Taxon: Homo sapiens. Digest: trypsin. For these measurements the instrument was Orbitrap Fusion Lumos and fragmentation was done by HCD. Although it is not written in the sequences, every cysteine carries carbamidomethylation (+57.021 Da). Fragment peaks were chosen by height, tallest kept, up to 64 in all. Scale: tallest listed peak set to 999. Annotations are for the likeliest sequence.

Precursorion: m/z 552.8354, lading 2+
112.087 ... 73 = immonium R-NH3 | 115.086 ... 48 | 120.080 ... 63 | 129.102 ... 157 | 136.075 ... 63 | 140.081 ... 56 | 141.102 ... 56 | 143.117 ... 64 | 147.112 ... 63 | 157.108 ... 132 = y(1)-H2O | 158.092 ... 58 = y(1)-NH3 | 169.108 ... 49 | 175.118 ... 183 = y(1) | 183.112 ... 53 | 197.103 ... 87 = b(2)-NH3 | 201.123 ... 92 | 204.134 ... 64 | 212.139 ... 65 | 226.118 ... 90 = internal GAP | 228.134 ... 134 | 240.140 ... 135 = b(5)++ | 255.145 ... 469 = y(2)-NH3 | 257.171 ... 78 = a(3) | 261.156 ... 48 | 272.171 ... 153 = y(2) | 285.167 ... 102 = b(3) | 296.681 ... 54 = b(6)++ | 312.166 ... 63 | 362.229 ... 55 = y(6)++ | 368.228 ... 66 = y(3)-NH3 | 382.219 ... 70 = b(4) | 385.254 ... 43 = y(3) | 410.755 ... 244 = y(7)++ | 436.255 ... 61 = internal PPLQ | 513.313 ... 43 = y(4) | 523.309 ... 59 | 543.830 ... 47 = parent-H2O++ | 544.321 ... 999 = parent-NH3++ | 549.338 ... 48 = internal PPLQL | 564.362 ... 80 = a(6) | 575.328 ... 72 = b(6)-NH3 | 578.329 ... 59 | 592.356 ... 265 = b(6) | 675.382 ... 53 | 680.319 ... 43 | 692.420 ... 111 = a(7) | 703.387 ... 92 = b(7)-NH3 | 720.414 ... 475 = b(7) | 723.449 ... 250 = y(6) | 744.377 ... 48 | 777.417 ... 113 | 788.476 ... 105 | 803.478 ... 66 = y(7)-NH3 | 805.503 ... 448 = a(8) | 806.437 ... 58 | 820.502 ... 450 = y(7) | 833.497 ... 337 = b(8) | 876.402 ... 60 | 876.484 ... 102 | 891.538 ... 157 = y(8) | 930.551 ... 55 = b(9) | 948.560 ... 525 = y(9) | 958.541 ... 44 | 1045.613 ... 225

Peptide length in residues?
The peptide has 10 residues.

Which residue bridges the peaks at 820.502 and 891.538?
The gap amounts to 71.036; the matching residue is alanine (A) at residue mass 71.037.

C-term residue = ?
Arginine (R).

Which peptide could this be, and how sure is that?
RGAPPLQLPR
Chance of being right: 99%

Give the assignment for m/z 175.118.
The peak at m/z 175.118 is y(1): the last residue (R), charge 1+.